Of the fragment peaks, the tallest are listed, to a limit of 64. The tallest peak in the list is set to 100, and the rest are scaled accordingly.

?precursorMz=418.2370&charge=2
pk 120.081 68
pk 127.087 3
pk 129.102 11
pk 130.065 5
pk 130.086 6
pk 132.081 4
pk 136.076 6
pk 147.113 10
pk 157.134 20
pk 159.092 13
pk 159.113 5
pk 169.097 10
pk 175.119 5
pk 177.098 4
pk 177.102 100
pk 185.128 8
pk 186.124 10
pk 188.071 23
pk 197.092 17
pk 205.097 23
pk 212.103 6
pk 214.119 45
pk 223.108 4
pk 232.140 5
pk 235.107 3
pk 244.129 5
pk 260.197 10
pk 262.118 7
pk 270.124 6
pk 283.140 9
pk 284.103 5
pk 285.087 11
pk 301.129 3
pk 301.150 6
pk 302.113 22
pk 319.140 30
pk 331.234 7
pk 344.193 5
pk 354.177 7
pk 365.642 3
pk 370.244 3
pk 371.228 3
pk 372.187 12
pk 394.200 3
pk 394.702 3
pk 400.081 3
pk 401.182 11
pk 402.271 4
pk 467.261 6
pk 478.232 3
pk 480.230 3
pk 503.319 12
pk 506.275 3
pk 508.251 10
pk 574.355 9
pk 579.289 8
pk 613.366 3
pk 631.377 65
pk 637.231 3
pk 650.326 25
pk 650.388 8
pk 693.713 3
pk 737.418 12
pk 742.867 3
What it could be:
- GFGATAALK [0.99]
Modified residues: none
Chemical formula: C38H62N10O11
Calculated mass: 834.4600 Da
Precursor error: -0.6 ppm
Matched intensity: 49%
Bond coverage: 7 of 8
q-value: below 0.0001
Protein: Elongation factor 3 (CHLRE_04g222700v5, A8ISZ1)
Species: Chlamydomonas reinhardtii
Interpreted peaks: {"120.08": "imm. F", "129.10": "y1-H2O", "130.09": "y1-NH3", "147.11": "y1", "157.13": "internal AL-CO", "177.10": "a2", "185.13": "internal AL", "205.10": "b2", "244.13": "internal ATA", "260.20": "y2", "262.12": "b3", "301.15": "internal GATA", "331.23": "y3", "402.27": "y4", "503.32": "y5", "574.36": "y6", "613.37": "y7-H2O", "631.38": "y7"}

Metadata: The sample originates from Chlamydomonas reinhardtii. Soluble secretome of mating Chlamydomonas reinhardtii gametes (plus and minus mixed) was analysed to find proteases and cleaved extracellular matrix proteins such as pherophorins. Proteins were fractionated by SDS-PAGE gel slices and identified by LC-MS/MS. Runs are replicate secretome preparations without a comparison between conditions. Peptides were generated by digestion with trypsin. These spectra were measured on Orbitrap Fusion.